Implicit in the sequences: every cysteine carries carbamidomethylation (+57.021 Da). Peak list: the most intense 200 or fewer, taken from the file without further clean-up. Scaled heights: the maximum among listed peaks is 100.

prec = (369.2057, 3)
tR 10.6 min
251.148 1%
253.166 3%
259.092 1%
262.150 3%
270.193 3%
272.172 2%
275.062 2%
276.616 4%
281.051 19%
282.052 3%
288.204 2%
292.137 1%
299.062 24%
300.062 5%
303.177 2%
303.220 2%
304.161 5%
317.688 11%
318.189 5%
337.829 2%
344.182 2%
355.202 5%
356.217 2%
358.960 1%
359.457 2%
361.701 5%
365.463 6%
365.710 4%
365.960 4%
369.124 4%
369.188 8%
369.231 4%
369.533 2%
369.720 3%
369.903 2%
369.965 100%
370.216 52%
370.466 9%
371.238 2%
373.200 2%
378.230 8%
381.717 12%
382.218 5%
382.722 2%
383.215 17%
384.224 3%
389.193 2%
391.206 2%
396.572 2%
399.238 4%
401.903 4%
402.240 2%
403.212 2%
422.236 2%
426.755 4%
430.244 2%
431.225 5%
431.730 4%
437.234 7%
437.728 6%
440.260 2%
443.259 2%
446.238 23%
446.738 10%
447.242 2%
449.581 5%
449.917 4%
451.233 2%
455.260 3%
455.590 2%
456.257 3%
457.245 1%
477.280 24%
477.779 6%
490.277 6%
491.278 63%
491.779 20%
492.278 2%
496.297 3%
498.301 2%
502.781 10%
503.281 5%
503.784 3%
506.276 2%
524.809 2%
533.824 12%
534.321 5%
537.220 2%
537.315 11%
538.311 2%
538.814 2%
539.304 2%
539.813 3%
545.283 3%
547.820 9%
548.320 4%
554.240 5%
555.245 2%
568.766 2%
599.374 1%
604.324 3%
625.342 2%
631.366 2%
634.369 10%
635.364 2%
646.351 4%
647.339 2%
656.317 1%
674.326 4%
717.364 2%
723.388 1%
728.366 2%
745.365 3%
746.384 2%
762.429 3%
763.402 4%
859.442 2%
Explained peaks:
y4 443.259
y6 +YR 762.429
y6^2 381.717
y7^2 +E 446.238
y8^2 +L 502.781
b3 +TLE 344.182
y6-NH3^2 373.200
y7-H2O^2 437.234
y7-NH3^2 437.728
y6^2 13C 382.218
y6^2 13C2 382.722
y7^2 13C 446.738
y7^2 13C2 447.242
y8^2 13C 503.281
y8^2 13C2 503.784
ID: TLEYRPQAK, 0.98
Precursor mass error: +2.3 ppm
Intensity explained: 13%
Bonds covered: 4 of 8
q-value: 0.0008
Protein: 3-hydroxyacyl-CoA dehydrogenase (MXAN_5136, Q1D233)
Residues: 315-323
Protein's organism: Myxococcus xanthus
Neutral mass: 1104.595 Da
Looks chimeric with: LREVTRPEIHAR, 4+, precursor 369.97. Ions: b2 270.193, y3 383.215, b3 399.238, y4 496.297, b4 498.301, y5 625.342

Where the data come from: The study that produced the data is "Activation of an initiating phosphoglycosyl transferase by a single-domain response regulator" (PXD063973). Sample from Myxococcus xanthus DK 1622. The sample: strain: DK1622 background; material: cells. Digested with trypsin. The measurements used Orbitrap Exploris 480 as the mass spectrometer and HCD for fragmentation.